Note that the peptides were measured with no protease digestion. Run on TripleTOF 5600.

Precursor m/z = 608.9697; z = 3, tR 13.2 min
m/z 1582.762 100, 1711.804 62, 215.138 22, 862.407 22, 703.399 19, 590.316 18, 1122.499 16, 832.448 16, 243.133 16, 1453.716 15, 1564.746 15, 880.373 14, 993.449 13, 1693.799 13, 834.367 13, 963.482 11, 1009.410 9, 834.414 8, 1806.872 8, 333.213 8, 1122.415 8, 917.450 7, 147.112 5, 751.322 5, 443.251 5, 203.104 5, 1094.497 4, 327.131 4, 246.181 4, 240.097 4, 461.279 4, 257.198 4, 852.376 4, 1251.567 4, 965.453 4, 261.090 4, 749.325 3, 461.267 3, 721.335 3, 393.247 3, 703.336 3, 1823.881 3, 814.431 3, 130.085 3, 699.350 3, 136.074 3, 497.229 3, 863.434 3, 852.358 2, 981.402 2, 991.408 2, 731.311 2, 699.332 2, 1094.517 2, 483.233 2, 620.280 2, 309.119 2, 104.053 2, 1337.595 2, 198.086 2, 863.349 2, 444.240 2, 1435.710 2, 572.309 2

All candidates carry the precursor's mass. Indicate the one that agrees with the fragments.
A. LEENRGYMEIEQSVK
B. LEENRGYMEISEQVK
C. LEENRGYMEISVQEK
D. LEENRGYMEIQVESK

Answer: A
The b and y ion matches total 17 for A, 15 for B, 14 for C and 14 for D.

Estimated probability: 99%
Labelled peaks: 147.112 y1 +K, 246.181 y2 +V, 333.213 y3 +S, 461.267 y4 +Q, 590.316 y5 +E, 703.399 y6 +I, 832.448 y7 +E, 963.482 y8 +M, 1453.716 y12, 1582.762 y13 +E, 1711.804 y14 +E, 243.133 b2 +LE, 699.350 b6, 862.407 b7 +Y, 993.449 b8 +M, 497.229 b8^2+, 1122.499 b9 +E, 130.085 y1-17, 444.240 y4-17, 572.309 y5-18, 814.431 y7-18, 1435.710 y12-18, 1564.746 y13-18, 1693.799 y14-18, 215.138 a2, 834.414 a7, 965.453 a8, 1094.497 a9, 261.090 internal ME, 104.053 imm M, 136.074 imm Y